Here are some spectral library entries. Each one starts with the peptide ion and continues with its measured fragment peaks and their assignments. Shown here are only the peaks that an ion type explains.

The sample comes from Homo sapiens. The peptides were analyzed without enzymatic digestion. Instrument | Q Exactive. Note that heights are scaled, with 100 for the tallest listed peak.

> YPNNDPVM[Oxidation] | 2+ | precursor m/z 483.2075
136.08 12 imm Y
166.05 99 y1
212.10 6 internal-PN
265.12 5 y2
298.18 6 y3-CH4SO
326.15 10 internal-PNN
362.17 8 y3
441.17 50 internal-PNND
489.21 8 b4
586.22 10 b5-H2O
587.21 17 b5-NH3
604.24 100 b5
637.30 6 internal-PNNDPV
684.26 12 b6-NH3
701.29 26 b6
772.36 25 a7
783.33 8 b7-NH3
800.36 26 b7
Reliability: high, 98%

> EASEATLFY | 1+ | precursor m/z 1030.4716
288.12 16 b3
571.23 59 b6-H2O
589.25 36 b6
684.32 100 b7-H2O
702.33 54 b7
831.39 60 b8-H2O
849.40 30 b8
Reliability: fairly high, 90%